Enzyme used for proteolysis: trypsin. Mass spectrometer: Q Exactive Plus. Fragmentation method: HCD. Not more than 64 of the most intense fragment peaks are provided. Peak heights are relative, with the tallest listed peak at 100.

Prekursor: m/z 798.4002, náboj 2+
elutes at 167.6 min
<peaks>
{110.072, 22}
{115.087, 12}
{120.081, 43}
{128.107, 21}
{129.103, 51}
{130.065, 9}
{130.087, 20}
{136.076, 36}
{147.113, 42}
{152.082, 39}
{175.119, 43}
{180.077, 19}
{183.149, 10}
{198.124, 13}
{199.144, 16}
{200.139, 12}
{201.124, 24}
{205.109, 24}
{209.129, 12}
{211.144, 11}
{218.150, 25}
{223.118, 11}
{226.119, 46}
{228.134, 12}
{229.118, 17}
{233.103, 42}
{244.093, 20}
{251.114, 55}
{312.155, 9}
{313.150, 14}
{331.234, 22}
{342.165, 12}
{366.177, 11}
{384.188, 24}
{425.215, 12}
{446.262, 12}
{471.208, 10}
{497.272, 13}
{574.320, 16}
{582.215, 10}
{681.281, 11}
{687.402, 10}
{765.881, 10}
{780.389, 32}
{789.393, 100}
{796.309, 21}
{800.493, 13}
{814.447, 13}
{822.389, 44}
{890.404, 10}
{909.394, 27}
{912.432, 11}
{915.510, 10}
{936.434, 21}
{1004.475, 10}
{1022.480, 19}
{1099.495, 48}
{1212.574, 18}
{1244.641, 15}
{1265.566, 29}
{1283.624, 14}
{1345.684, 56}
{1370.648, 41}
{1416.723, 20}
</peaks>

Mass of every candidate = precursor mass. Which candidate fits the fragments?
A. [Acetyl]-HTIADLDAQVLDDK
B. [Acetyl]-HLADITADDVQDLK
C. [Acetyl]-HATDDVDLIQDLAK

Selected: C, [Acetyl]-HATDDVDLIQDLAK.

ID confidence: fairly confident, 85%
Marked peaks: y_1 (147.113) | y_2 (218.150) | y_3 (331.234) | y_4 (446.262) | y_5 (574.320) | y_6 (687.402) | y_7 (800.493) | y_8 (915.510) | y_11 (1244.641) | y_12 (1345.684) | y_13 (1416.723) | b_1 (180.077) | b_2 (251.114) | b_5 (582.215) | b_6 (681.281) | b_7 (796.309) | b_8 (909.394) | b_9 (1022.480) | b_11 (1265.566) | y_1-H2O (129.103) | y_1-NH3 (130.087) | y_2-H2O (200.139) | y_2-NH3 (201.124) | b_2-H2O (233.103) | b_9-H2O (1004.475) | a_1 (152.082) | a_2 (223.118) | prec-H2O^2 (789.393) | internal DL (229.118) | internal QD (244.093) | imm H (110.072)